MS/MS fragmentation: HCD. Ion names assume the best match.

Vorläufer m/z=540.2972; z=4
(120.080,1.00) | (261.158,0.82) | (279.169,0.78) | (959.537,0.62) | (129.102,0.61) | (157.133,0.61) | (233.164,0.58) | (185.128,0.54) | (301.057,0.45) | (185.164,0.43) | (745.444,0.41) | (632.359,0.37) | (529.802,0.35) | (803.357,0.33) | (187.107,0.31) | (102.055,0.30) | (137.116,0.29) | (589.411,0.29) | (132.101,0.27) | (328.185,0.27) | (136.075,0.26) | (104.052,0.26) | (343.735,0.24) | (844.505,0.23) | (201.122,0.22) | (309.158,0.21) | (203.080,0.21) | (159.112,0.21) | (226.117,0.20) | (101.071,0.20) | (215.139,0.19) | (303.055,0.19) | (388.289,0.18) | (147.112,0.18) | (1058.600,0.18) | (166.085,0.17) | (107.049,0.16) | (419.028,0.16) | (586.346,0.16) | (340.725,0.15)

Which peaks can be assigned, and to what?
147.11 (y1 +K), 388.29 (y3 +KL), 632.36 (y5 +ED), 745.44 (y6 +I), 844.51 (y7 +V), 959.54 (y8 +D), 1058.60 (y9 +V), 529.80 (y9++), 586.35 (y10++ +L), 803.36 (b7), 129.10 (y1-H2O), 328.19 (internal LVD), 102.06 (E immonium), 104.05 (M immonium)

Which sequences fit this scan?
MKDLADELALVDVIEDKLK
Posterior probability: 99%

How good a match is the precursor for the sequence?
With a calculated m/z of 540.2973, the error comes to -0.3 ppm.

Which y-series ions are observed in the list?
y1, y3, y5, y6, y7, y8, y9 and y10.

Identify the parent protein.
L-lactate dehydrogenase A chain (LDHA, P00338), residues 41 to 59.